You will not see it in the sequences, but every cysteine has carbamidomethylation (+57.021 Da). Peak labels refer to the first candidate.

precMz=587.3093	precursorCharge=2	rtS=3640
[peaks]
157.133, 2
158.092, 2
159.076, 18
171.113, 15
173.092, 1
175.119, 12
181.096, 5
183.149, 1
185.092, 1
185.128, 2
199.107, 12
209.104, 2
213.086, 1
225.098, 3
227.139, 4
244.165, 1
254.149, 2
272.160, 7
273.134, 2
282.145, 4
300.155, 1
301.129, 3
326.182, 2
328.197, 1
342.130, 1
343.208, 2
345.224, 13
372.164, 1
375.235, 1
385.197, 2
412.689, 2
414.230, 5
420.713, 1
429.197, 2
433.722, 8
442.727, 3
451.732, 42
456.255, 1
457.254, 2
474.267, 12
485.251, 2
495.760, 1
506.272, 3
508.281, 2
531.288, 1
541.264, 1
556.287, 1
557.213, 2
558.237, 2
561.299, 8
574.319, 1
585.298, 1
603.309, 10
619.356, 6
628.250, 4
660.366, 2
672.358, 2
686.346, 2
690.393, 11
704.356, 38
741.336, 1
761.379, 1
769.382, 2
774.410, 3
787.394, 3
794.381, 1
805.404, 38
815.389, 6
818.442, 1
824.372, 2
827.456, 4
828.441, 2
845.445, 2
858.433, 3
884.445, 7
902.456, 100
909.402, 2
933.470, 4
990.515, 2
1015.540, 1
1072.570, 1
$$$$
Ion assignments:
- 175.119: y1+
- 345.224: y3+
- 474.267: y4+
- 603.309: y5+
- 704.356: y6+
- 805.404: y7+
- 902.456: y8+
- 451.732: y8++
- 1015.540: y9+
- 1072.570: y10+
- 159.076: b2+
- 272.160: b3+
- 158.092: y1-NH3+
- 328.197: y3-NH3+
- 456.255: y4-H2O+
- 585.298: y5-H2O+
- 686.346: y6-H2O+
- 787.394: y7-H2O+
- 884.445: y8-H2O+
- 442.727: y8-H2O++
- 254.149: b3-H2O+
- 244.165: a3+
- 171.113: int(GL)
- 181.096: int(PT-H2O)
- 199.107: int(PT)
- 282.145: int(PTT-H2O)
- 300.155: int(PTT)
- 429.197: int(PTTE)
- 558.237: int(PTTEE)
What it could be: {"TGLPTTEEGLR": 0.99}
Precursor mass error: +0.3 ppm
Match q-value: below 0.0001
Protein match: Carbamoyl phosphate synthase large chain (carB, Q5LUX9)
Protein positions: 501-511
Neutral mass: 1172.604 Da

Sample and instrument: Organisms in this study: Alteromonas macleodii and Ruegeria pomeroyi DSS-3. Peptides were produced with trypsin as the protease. MS used: Orbitrap Fusion.